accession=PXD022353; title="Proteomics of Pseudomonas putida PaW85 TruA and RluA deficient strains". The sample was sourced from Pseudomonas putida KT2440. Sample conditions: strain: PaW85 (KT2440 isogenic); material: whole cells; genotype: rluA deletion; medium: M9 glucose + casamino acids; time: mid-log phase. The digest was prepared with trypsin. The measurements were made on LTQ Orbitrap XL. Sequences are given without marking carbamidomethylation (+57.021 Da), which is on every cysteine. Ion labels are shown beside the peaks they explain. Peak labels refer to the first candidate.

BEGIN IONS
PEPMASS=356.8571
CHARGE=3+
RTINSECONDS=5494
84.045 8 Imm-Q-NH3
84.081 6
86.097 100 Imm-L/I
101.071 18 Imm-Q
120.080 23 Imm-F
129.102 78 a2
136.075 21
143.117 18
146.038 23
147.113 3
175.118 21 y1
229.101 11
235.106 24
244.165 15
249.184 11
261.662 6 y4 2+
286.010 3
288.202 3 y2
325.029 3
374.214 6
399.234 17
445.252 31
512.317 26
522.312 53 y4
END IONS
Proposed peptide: GVDFQPHLR
Assignment confidence: strong, 90%
Modified residues: none | Calculated monoisotopic mass: 1067.5512 Da | Share of listed intensity explained: 58% | Backbone bonds with an ion: 3 of 8 | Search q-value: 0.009 | Measured neutral mass: 1067.549 Da | Order taken from the database: G1-Q5, P6-H7